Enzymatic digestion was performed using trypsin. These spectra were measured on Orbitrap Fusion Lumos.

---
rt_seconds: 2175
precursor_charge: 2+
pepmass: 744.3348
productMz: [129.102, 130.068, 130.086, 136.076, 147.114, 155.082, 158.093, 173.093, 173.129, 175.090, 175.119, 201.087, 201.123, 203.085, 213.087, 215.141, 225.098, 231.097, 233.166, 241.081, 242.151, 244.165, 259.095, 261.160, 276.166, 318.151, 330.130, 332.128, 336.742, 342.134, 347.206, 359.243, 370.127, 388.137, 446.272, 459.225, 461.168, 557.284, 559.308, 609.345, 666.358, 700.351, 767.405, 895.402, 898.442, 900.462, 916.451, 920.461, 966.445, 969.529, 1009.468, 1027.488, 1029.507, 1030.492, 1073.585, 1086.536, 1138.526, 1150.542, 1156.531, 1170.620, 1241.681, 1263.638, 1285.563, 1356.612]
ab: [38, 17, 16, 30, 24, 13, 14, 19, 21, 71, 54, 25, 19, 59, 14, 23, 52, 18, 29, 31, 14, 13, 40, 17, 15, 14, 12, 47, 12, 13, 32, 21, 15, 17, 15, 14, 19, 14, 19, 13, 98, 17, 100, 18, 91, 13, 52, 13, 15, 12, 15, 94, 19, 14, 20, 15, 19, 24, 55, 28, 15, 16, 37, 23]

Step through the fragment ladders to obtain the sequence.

The precursor at m/z 744.3348 with charge 2+ has a neutral mass of 1486.655 Da.

Take water plus a proton (19.018) as the start and read the y series from the C-terminus:
y1 175.119: +156.101 = R
y2 276.166: +101.047 = T
y3 347.206: +71.040 = A
y4 446.272: +99.066 = V
y6 666.358: +220.086 = maybe G + Y; order not shown
y7 767.405: +101.047 = T
y8 898.442: +131.037 = M
y9 1027.488: +129.046 = E
y10 1156.531: +129.043 = E
y11 1285.563: +129.032 = E
y12 1356.612: +71.049 = A
Delta mass, final y ion to intact peptide (MH+): 131.05 = M

From the N-terminus, the b series, with one proton (1.007) as its origin:
b2 203.085: +202.078 = maybe A + M, or C + V, or D + S, or T + T; order not shown
b3 332.128: +129.043 = E
b4 461.168: +129.040 = E

That gives MAEEEMT[220.086 Da]VATR; these steps do not settle the rest.

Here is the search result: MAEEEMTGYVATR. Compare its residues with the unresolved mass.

- GY: calculated 220.085, observed 220.086
Calculated mass 1486.643 Da; observed 1486.655 Da.

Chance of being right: 0.99
Assignments: 136.08 imm(Y); 155.08 internal-AT-H2O; 158.09 y1-NH3; 173.09 internal-AT; 175.09 a2; 175.12 y1; 201.09 internal-AE; 203.09 b2; 231.10 internal-EE-CO; 241.08 internal-EE-H2O; 259.10 internal-EE; 276.17 y2; 330.13 internal-AEE; 332.13 b3; 347.21 y3; 370.13 internal-EEE-H2O; 388.14 internal-EEE; 446.27 y4; 461.17 b4; 666.36 y6; 767.41 y7; 898.44 y8; 1009.47 y9-H2O; 1027.49 y9; 1138.53 y10-H2O; 1156.53 y10; 1285.56 y11; 1356.61 y12